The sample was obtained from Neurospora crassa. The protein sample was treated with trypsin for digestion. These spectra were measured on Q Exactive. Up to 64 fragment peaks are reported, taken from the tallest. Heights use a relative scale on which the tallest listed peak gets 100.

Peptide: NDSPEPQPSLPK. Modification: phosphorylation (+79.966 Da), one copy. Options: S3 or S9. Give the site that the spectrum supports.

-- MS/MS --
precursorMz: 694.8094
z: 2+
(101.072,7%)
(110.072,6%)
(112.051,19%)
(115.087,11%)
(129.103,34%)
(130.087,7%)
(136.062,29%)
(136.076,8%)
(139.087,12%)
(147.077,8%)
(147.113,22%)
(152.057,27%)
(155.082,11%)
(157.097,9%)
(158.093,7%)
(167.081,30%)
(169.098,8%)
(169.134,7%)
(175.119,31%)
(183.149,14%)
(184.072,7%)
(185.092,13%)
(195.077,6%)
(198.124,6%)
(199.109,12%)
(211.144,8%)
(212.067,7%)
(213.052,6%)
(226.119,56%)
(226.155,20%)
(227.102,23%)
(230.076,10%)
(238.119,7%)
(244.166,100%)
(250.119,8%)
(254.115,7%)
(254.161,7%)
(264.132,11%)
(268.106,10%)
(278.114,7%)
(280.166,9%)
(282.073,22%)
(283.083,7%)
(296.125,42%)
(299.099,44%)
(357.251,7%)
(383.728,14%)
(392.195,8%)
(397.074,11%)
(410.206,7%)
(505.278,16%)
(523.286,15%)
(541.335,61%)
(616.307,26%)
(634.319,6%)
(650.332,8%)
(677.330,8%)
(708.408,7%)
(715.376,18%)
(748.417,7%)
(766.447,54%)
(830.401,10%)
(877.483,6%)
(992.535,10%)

NDS[Phospho]PEPQPSLPK, with S3 as the site. Fits S3, not S9: y7++ at 383.728, y5 at 541.335 and y7 at 766.447.

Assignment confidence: 0.99
Identified fragments: 101.072 imm(Q) | 129.103 y1-H2O | 130.087 y1-NH3 | 147.113 y1 | 212.067 b2-H2O | 213.052 b2-NH3 | 226.155 y2-H2O | 230.076 b2 | 244.166 y2 | 299.099 b3-H3PO4 | 357.251 y3 | 383.728 y7++ | 397.074 b3 | 410.206 int PQPS | 523.286 int PQPSL | 541.335 y5 | 766.447 y7 | 877.483 y8-H2O | 992.535 y9